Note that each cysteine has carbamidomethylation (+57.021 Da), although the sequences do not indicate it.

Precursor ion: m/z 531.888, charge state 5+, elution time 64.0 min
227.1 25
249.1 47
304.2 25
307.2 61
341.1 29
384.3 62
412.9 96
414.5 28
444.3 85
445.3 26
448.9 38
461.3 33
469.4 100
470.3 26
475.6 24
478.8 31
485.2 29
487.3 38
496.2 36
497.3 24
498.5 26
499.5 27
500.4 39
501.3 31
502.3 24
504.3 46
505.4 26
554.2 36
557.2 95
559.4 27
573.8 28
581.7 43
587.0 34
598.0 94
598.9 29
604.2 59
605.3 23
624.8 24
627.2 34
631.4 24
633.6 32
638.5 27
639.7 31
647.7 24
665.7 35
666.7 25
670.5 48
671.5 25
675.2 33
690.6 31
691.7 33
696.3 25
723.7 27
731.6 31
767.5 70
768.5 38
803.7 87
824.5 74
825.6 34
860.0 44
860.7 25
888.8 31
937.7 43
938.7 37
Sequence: IYHSHIDAPKDIASGLIGPLIHCK
Posterior probability: 99%
Matched intensity: 41%
Order not fixed by the main ion series: I1-H5, I6-D11, S14-G15, C23-K24
What each peak is:
  249.1 a2
  307.2 y2
  444.3 y3
  445.3 y3 M+1
  469.4 b8++ or y8++
  557.2 y4
  573.8 b16+++ or y16+++
  633.6 y12++
  638.5 b5
  639.7 b11++
  670.5 y5
  671.5 y5 M+1
  696.3 b12++
  731.6 b13++
  767.5 y6
  768.5 y6 M+1
  803.7 b15++
  824.5 y7
  825.6 y7 M+1
  860.0 y16++ or b16++
  937.7 y8

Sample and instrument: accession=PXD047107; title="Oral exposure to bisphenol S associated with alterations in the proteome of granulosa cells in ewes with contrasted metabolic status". The sample comes from Ovis aries. Digested with trypsin. The spectra were recorded on LTQ Orbitrap Velos. Fragment m/z values are accurate only to about 0.5.